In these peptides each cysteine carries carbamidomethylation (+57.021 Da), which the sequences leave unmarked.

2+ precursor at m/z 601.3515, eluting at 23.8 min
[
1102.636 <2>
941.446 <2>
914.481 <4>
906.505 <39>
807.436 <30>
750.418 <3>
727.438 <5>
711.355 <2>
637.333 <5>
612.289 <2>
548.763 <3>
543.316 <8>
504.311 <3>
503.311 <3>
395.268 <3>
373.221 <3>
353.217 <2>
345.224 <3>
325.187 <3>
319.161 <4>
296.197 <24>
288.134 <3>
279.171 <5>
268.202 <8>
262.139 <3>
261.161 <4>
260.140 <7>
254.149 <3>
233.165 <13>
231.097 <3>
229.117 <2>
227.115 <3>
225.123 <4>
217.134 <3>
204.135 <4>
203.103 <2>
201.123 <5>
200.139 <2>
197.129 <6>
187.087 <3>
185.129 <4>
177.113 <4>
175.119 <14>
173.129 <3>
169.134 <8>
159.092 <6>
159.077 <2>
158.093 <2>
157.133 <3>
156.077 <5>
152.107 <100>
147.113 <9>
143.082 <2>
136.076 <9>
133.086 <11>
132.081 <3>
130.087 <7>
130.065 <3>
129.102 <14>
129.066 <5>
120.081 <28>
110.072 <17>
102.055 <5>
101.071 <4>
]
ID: VK[Crotonyl]VGLYEAVR [very strong]
Precursor error: +1.5 ppm
Bonds covered: 7 of 9
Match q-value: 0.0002
Protein: o-succinylbenzoate synthase (menC, P58484)
Position in protein: 132-141
Measured neutral mass: 1200.688 Da
Order not fixed by the main ion series: Y6-E7, A8-V9
Peak annotations: 906.505 y8, 807.436 y7, 296.197 b2, 175.119 y1, 136.076 immonium Y, 268.202 a2, 637.333 y5, 102.055 immonium E, 279.171 b2-17, 345.224 y3, 750.418 y6, 395.268 b3, 158.093 y1-17, 1102.636 y9, 353.217 internal K[Crotonyl]VG

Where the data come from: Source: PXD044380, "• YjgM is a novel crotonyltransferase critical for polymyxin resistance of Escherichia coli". The sample originates from Escherichia coli. The study asks whether lysine crotonylation occurs in Escherichia coli and how the crotonyltransferase YjgM affects polymyxin resistance through crotonylation of PmrA. Crotonylated peptides were enriched from whole-cell protein digests and analysed by LC-MS/MS. Only one wild-type run is deposited here. The sample: material: whole-cell protein; genotype: wild type; extract: crotonyl-lysine peptide enrichment. Proteolytic enzyme: trypsin. The instrument in this experiment was Q Exactive; ions were fragmented by HCD.